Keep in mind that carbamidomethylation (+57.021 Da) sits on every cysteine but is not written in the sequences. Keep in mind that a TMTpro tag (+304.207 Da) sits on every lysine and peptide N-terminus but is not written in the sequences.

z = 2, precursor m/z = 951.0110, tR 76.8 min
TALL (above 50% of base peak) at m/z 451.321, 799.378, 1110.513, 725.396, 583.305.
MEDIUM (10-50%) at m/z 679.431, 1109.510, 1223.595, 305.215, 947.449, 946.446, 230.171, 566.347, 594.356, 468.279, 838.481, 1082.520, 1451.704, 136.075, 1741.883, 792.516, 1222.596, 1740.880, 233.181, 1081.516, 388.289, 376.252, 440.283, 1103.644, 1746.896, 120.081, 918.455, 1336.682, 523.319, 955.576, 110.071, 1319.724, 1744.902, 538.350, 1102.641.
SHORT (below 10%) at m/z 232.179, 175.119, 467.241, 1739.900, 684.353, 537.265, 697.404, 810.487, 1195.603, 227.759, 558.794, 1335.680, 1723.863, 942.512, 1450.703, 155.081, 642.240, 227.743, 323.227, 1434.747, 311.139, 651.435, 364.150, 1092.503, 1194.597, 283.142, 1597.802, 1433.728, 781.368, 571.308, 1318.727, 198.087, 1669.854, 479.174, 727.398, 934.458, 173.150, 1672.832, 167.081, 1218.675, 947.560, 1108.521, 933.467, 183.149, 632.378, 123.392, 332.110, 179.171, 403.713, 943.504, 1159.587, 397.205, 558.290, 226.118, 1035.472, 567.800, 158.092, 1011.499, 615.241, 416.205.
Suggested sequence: YDTDFYILDK (0.99)
Elemental formula: C77[13C]14H135N13[15N]4O26 | Calculated monoisotopic mass: 1900.0115 Da | Precursor error: -2.1 ppm | Matched intensity: 48% | Bond coverage: 9 of 9 | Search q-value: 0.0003 | Protein: Aspartate--tRNA ligase, cytoplasmic (DARS1, P14868) | Residues: 384-393 | Protein's organism: Homo sapiens | Measured neutral mass: 1900.007 Da | Residues whose order the peaks leave open: none
Peak identities: [(451.321, "y1+"), (799.378, "b4+"), (583.305, "b2+"), (679.431, "y3+"), (1109.510, "b6+"), (305.215, "whole tag"), (947.449, "b5+ M+1"), (946.446, "b5+"), (566.347, "y2+"), (468.279, "b1+"), (136.075, "imm Y"), (792.516, "y4+"), (1222.596, "b7+"), (1081.516, "a6+"), (440.283, "a1+"), (120.081, "imm F"), (918.455, "a5+"), (955.576, "y5+"), (1102.641, "y6+"), (684.353, "b3+"), (1335.680, "b8+"), (1450.703, "b9+"), (364.150, "int TDF"), (1194.597, "a7+"), (781.368, "b4-H2O+"), (1318.727, "y8+"), (479.174, "int DTDF"), (332.110, "int DTD")]

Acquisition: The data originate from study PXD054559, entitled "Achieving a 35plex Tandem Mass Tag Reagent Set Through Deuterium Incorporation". The sample comes from Homo sapiens. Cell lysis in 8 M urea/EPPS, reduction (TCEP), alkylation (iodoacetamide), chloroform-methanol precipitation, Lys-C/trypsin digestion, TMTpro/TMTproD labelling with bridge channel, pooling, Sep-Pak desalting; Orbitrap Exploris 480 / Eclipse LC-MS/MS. Sample conditions: material: cells. The peptides come from proteins digested with trypsin. The experiment used HCD for fragmentation.